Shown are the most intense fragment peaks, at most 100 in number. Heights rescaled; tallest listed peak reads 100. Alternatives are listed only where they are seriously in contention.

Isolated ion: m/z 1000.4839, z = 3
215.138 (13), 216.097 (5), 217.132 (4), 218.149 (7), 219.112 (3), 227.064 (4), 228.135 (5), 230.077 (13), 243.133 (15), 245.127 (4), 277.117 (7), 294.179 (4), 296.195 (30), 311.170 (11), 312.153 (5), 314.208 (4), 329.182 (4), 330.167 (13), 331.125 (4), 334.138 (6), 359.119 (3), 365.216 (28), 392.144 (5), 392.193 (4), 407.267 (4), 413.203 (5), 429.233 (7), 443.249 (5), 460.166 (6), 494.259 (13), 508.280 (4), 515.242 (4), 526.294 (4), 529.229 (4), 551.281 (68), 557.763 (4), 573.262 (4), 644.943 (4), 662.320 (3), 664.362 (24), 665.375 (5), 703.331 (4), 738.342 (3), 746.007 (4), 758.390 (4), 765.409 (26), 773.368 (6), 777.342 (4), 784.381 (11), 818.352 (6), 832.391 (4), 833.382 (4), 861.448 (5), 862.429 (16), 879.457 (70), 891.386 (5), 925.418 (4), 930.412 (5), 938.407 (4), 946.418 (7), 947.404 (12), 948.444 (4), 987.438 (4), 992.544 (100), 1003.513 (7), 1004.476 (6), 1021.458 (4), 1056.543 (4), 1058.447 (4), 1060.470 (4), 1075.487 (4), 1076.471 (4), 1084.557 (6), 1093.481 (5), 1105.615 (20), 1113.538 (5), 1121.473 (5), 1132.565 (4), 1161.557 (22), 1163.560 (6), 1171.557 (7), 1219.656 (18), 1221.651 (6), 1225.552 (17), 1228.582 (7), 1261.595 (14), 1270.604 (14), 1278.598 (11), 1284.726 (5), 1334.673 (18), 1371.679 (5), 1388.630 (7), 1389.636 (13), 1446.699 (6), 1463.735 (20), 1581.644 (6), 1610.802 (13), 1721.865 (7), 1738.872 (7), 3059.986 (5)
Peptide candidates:
* LSIETNDETKEQ[Deamidated]FEDNIINTIGEFAK: 30%
* LSIETN[Deamidated]DETKEQFEDNIINTIGEFAK: 15%
Same sequence; the site is what is uncertain.
Matched peaks (best match): 215.138 is int(TI); 216.097 is int(TN); 218.149 is y2; 219.112 is int(FA); 228.135 is int(NI); 230.077 is int(ND); 243.133 is int(IE); 277.117 is int(Q[Deamidated]F); 296.195 is b3-H2O; 311.170 is int(INT-H2O); 312.153 is int(SIE-H2O); 314.208 is b3; 329.182 is int(INT); 330.167 is int(SIE); 331.125 is int(TND); 334.138 is int(GEF); 359.119 is int(NDE); 365.216 is y3; 392.144 is int(FED); 443.249 is b4; 460.166 is int(ETND); 494.259 is y4; 526.294 is b5-H2O; 551.281 is y5; 557.763 is b10-NH3^2+; 664.362 is y6; 765.409 is y7; 773.368 is b7; 833.382 is b14^2+; 861.448 is y8-H2O; 862.429 is y8-NH3; 879.457 is y8; 992.544 is y9; 1105.615 is y10; 1113.538 is b10-H2O; 1171.557 is y20^2+; 1219.656 is y11; 1228.582 is y21^2+; 1270.604 is y22-NH3^2+; 1334.673 is y12; 1389.636 is b12; 1446.699 is y13-NH3; 1463.735 is y13; 1610.802 is y14; 1721.865 is y15-H2O

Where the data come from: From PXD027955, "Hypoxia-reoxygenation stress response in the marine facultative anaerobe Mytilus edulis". Origin (species): Mytilus edulis. The peptides result from digestion with trypsin. The data come from Q Exactive.